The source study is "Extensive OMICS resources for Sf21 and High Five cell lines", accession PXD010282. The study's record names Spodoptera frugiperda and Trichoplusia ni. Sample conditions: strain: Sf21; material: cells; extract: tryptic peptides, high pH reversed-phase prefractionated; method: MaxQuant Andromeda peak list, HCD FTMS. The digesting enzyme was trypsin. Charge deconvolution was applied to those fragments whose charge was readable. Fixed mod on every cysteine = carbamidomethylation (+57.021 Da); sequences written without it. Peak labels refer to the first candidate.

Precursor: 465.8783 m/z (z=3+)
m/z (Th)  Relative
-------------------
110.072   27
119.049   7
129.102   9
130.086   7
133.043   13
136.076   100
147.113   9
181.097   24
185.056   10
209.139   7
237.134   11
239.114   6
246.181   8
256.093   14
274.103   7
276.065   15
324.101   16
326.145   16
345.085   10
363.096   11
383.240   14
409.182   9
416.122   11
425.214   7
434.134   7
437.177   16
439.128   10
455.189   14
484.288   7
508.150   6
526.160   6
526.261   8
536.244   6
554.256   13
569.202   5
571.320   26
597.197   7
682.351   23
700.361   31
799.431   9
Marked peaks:
ion	m/z
immonium H	110.072
y(1)-H2O	129.102
y(1)-NH3	130.086
immonium C(cam)	133.043
immonium Y	136.076
y(1)	147.113
internal-HV-CO	209.139
internal-HV	237.134
internal-TH	239.114
y(2)	246.181
internal-DSA-H2O	256.093
internal-DSA	274.103
internal-CD	276.065
b(2)	324.101
internal-STH	326.145
internal-CDS-H2O	345.085
internal-CDS	363.096
y(3)	383.240
internal-STHV	425.214
internal-CDSA	434.134
b(3)	439.128
internal-ESTH	455.189
y(4)	484.288
b(4)-H2O	508.150
b(4)	526.160
a(5)	569.202
y(5)	571.320
b(5)	597.197
y(6)-H2O	682.351
y(6)	700.361
y(7)	799.431
Matches:
1) YCDSAVESTHVK	secure, 99%
PTMs: only the fixed ones
Formula: C58H90N16O22S
Theoretical neutral mass: 1394.6136 Da
Precursor mass error: -0.4 ppm
Intensity explained: 81%
Bond coverage: 10 of 11
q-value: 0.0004